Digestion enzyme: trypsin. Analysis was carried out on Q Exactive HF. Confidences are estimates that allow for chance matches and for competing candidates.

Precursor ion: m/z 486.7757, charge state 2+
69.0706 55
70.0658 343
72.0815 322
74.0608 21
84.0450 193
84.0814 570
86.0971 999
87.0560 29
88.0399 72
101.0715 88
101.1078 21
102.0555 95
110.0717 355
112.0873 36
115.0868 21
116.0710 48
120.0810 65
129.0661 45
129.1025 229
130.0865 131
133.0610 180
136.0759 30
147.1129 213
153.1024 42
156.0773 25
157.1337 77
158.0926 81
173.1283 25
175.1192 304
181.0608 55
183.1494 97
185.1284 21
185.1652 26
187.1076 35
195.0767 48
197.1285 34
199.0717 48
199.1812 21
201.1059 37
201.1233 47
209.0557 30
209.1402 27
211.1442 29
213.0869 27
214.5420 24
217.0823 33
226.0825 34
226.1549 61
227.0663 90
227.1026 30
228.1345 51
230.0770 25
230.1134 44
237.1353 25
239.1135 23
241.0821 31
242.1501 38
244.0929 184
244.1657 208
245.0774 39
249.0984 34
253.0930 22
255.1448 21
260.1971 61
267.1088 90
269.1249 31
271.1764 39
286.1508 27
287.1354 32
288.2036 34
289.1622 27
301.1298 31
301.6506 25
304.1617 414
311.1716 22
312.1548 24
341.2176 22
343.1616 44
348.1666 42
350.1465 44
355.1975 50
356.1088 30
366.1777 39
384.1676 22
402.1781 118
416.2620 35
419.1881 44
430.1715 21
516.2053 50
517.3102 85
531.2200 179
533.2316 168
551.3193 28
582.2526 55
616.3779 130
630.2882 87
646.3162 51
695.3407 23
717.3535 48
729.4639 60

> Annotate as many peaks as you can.
86.10 → L/I immonium
72.08 → V immonium
175.12 → y1
84.05 → Q-NH3 immonium
244.09 → b2
616.38 → y5
227.07 → b2-NH3
101.07 → Q immonium
517.31 → y4
158.09 → y1-NH3
88.04 → a1
729.46 → y6
271.18 → y2-NH3
112.09 → R-NH3 immonium
416.26 → y3
226.08 → b2-H2O
288.20 → y2
341.22 → QIV internal
74.06 → T immonium

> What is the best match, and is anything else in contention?
DQIVTQIR
Est. probability: 0.99
Alternative assignments: nothing close
Probably mixed in: TYHEVIAINDER/3 at m/z 487.24, with y2 304.16, b3 402.18, y3 419.19, b4 531.22, y4 533.23, b5 630.29, y5 646.32, y6 717.35